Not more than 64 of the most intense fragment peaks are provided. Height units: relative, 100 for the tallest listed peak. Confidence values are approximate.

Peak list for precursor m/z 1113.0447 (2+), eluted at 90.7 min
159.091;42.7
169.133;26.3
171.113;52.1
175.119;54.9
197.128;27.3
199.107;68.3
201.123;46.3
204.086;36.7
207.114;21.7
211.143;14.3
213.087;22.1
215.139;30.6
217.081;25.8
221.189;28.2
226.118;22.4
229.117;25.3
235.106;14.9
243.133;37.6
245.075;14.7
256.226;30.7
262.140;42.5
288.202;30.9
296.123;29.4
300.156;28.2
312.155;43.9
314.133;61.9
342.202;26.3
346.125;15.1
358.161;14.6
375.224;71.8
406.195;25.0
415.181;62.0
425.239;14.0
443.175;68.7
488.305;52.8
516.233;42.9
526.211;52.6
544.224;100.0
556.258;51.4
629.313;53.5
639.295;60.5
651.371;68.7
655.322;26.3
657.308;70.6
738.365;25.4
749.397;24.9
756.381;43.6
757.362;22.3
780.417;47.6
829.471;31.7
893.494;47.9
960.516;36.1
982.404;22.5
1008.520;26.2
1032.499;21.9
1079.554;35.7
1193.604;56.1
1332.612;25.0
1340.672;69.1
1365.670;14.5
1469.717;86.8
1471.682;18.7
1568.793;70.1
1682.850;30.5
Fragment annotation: 262.140 -> y2, 375.224 -> y3, 488.305 -> y4, 651.371 -> y5, 780.417 -> y6, 893.494 -> y7, 1008.520 -> y8, 1079.554 -> y9, 1193.604 -> y10, 1340.672 -> y11, 1469.717 -> y12, 1568.793 -> y13, 199.107 -> b2, 300.156 -> b3, 415.181 -> b4, 544.224 -> b5, 657.308 -> b6, 756.381 -> b7, 1032.499 -> b9, 1332.612 -> b12, 526.211 -> b5-H2O, 639.295 -> b6-H2O, 738.365 -> b7-H2O, 171.113 -> a2, 516.233 -> a5, 629.313 -> a6, 201.123 -> internal-VE-CO, 215.139 -> internal-EL-CO, 217.081 -> internal-TD, 229.117 -> internal-VE, 243.133 -> internal-EL, 245.075 -> internal-DE, 296.123 -> internal-PTD-H2O, 314.133 -> internal-PTD, 342.202 -> internal-ELV, 346.125 -> internal-TDE, 358.161 -> internal-DEL, 406.195 -> internal-IEY, 443.175 -> internal-PTDE, 556.258 -> internal-PTDEL
Putative peptide: TPTDELVEFNADIEYILDK [0.99]
Theoretical neutral mass: 2224.0787 Da; Mass error: -1.7 ppm; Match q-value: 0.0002; Protein match: Uncharacterized protein (DPMN_105040, A0A9D4K0K3); Position in protein: 50-68; Species: Dreissena polymorpha; Neutral mass: 2224.075 Da

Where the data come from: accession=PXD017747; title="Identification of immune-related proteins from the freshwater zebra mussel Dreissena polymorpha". Organism: Dreissena polymorpha. Digest: trypsin. For these measurements the instrument was Q Exactive HF.